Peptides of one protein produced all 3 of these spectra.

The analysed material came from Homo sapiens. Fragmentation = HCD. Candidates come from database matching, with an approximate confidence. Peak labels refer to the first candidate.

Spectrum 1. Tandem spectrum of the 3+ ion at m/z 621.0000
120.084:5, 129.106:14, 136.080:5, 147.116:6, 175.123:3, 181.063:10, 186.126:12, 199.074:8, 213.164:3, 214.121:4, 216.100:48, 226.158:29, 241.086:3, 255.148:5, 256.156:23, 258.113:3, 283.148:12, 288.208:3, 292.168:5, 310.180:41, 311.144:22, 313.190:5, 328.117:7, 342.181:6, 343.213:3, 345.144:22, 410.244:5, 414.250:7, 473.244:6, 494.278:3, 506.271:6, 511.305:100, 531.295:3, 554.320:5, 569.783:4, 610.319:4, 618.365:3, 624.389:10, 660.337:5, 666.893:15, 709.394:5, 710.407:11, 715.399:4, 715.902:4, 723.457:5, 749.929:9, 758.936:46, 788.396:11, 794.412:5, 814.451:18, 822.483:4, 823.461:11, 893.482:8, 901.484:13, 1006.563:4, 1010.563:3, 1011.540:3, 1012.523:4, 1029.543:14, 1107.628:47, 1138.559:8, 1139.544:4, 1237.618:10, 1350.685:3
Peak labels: y1 at 175.123; y3 at 343.213; y4 at 414.250; y5 at 511.305; y5^2 at 256.156; y6 at 624.389; y7 at 723.457; y11 at 1107.628; y11^2 at 554.320; y12^2 at 618.365; y13^2 at 666.893; y14^2 at 710.407; y15^2 at 758.936; y16^2 at 823.461; b2 at 216.100; b3 at 345.144; b11 at 1138.559; b11^2 at 569.783; b12 at 1237.618; y2-NH3 at 255.148; y5-NH3 at 494.278; y15-H2O^2 at 749.929; y16-H2O^2 at 814.451; b2-NH3 at 199.074; b3-NH3 at 328.117; VI internal at 213.164; PK internal at 226.158; QE internal at 258.113; SPK internal at 313.190; PSPK internal at 410.244
Top hit: SQEPSPKPGTEVIPAAPR
Conf.: high, 99%

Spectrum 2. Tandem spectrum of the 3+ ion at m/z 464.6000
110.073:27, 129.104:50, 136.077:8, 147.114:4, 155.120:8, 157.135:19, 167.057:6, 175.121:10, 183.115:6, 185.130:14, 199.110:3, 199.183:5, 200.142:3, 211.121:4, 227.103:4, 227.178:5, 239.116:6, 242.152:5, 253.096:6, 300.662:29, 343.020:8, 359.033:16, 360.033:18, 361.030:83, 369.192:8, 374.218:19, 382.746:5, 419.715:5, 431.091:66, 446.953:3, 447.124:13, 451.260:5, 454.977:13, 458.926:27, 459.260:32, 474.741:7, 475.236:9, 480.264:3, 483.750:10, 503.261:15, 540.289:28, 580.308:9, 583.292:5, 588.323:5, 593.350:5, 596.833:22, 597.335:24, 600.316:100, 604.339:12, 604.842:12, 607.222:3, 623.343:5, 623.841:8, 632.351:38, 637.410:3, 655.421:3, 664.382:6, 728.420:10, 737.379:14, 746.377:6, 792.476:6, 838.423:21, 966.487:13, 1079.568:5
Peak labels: y1 at 175.121; y3 at 374.218; y4 at 503.261; y5 at 600.316; y5^2 at 300.662; y6 at 737.379; y6^2 at 369.192; y7 at 838.423; y7^2 at 419.715; y8 at 966.487; y8^2 at 483.750; y9 at 1079.568; y9^2 at 540.289; y10^2 at 596.833; y11^2 at 632.351; b2 at 200.142; b6 at 655.421; b7 at 792.476; y5-NH3 at 583.292; y8-H2O^2 at 474.741; y8-NH3^2 at 475.236; y10-NH3^2 at 588.323; y11-H2O^2 at 623.343; y11-NH3^2 at 623.841; b2-NH3 at 183.115; b6-H2O at 637.410; parent-NH3^3 at 458.926; AL-CO internal at 157.135; AL internal at 185.130; PE-CO internal at 199.110; LL-CO internal at 199.183; TH-CO internal at 211.121; PE internal at 227.103; LL internal at 227.178; TH internal at 239.116; LQ internal at 242.152; LQTH internal at 480.264; immonium H at 110.073; parent-NH3^3+i at 459.260; y10^2+i at 597.335
Top hit: KALLQTHPEAQR
Conf.: high, 99%

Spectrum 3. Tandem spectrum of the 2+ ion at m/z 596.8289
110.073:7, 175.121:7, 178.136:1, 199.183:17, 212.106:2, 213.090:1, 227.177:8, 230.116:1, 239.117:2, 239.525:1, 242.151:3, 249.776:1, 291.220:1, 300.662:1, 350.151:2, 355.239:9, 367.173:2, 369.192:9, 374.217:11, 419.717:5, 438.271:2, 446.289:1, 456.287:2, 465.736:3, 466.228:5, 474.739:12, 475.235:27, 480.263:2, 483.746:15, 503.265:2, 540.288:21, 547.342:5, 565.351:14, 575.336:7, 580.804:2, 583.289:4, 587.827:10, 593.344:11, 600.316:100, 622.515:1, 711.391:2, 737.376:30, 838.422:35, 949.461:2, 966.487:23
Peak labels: y1 at 175.121; y3 at 374.217; y4 at 503.265; y5 at 600.316; y5^2 at 300.662; y6 at 737.376; y6^2 at 369.192; y7 at 838.422; y7^2 at 419.717; y8 at 966.487; y8^2 at 483.746; y9^2 at 540.288; b2 at 227.177; b3 at 355.239; b4 at 456.287; b5 at 593.344; y5-NH3 at 583.289; y8-NH3 at 949.461; y8-H2O^2 at 474.739; y8-NH3^2 at 475.235; b5-H2O at 575.336; a2 at 199.183; a5 at 565.351; parent-H2O^2 at 587.827; QT-H2O internal at 212.106; QT internal at 230.116; TH internal at 239.117; LQ internal at 242.151; QTH internal at 367.173; LQTH internal at 480.263; immonium H at 110.073
Top hit: LLQTHPEAQR
Conf.: high, 99%

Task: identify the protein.
FLYWCH family member 2 (FLYWCH2, Q96CP2).

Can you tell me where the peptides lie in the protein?
SQEPSPKPGTEVIPAAPR (17-34), KALLQTHPEAQR (78-89), LLQTHPEAQR (80-89).

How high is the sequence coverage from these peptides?
They account for 30 of the protein's 140 residues (21%).